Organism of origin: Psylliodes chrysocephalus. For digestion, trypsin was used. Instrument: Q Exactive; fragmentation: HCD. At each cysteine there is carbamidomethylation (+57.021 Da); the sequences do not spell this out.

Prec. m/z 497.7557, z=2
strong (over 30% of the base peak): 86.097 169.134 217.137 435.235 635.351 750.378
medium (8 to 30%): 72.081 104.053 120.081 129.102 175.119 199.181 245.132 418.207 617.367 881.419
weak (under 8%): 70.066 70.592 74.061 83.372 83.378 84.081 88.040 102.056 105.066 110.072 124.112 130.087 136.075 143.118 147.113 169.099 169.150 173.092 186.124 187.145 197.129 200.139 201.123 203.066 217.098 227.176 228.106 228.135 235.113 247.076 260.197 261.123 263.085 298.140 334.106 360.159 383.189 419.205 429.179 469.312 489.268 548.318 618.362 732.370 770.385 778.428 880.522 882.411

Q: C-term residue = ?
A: It is arginine (R).

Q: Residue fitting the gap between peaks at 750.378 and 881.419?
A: The spacing of 131.041 matches methionine (M), whose residue mass is 131.040.

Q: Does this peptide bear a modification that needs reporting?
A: No, nothing to report.

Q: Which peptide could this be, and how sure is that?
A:
1. LMDSLPYR 99%

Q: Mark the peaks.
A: y1 (175.119); y3 (435.235); y4 (548.318); y5 (635.351); y6 (750.378); y7 (881.419); b2 (245.132); b3 (360.159); y3-NH3 (418.207); y6-H2O (732.370); b4-H2O (429.179); a2 (217.137); SL internal (201.123); DS internal (203.066); MD internal (247.076); PY internal (261.123); MDS internal (334.106); imm. P (70.066); imm. L/I (86.097); imm. D (88.040); imm. M (104.053); imm. Y (136.075)